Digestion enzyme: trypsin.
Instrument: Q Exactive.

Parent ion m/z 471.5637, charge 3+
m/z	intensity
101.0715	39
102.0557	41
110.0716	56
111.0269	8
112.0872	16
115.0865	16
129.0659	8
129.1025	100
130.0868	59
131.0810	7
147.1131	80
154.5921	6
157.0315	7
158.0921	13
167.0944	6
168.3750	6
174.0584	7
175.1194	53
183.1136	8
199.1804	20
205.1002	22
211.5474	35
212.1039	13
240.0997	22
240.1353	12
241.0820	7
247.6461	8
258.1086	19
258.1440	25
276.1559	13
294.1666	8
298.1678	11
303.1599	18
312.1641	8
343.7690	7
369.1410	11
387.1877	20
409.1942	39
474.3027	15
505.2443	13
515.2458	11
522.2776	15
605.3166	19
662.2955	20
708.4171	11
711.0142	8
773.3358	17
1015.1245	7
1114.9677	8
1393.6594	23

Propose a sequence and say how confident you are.
HRDLTQEEQEK
Confidence: 99%
Alternatives: none

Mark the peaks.
  101.07 Imm-Q
  102.06 Imm-E
  110.07 Imm-H
  112.09 Imm-R-NH3
  129.10 y1-H2O
  130.09 y1-NH3
  147.11 y1
  205.10 b3(2+)
  240.10 internal-QE-H2O
  258.11 internal-QE
  258.14 y2-H2O
  276.16 y2
  294.17 b2
  303.16 b5-H2O(2+)
  312.16 b5(2+)
  387.19 y3-NH3
  409.19 b3
  505.24 b8(2+)
  515.25 y4-H2O
  522.28 b4
  605.32 b5-H2O
  662.30 y5
  773.34 y6-NH3

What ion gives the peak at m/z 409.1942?
The peak at m/z 409.1942 is assigned to b3, which represents the first 3 residues (HRD), charge 1+.